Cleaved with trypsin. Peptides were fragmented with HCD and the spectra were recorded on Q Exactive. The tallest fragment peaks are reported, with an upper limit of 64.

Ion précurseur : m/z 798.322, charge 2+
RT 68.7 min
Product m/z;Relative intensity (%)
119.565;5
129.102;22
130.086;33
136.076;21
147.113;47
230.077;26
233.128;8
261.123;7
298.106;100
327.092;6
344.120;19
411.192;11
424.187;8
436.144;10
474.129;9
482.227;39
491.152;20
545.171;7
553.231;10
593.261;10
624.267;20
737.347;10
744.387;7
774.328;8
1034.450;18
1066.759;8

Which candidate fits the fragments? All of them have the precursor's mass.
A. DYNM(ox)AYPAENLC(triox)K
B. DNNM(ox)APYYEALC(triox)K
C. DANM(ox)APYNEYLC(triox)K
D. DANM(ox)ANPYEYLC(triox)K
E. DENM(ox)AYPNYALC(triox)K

B, namely DNNM(ox)APYYEALC(triox)K.

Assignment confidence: 90%
Ions assigned: y1+ = 147.11; y2+ = 298.11; y3+ = 411.19; y4+ = 482.23; y6+ = 774.33; y8+ = 1034.45; b2+ = 230.08; b3+ = 344.12; b4+ = 491.15; y1-H2O+ = 129.10; y1-NH3+ = 130.09; y5-H2O+ = 593.26; b3-NH3+ = 327.09; b4-NH3+ = 474.13; b5-NH3+ = 545.17; int PY-CO = 233.13; int PY = 261.12; int PYY = 424.19; int PYYE = 553.23; int PYYEA = 624.27; int PYYEAL = 737.35; imm(Y) = 136.08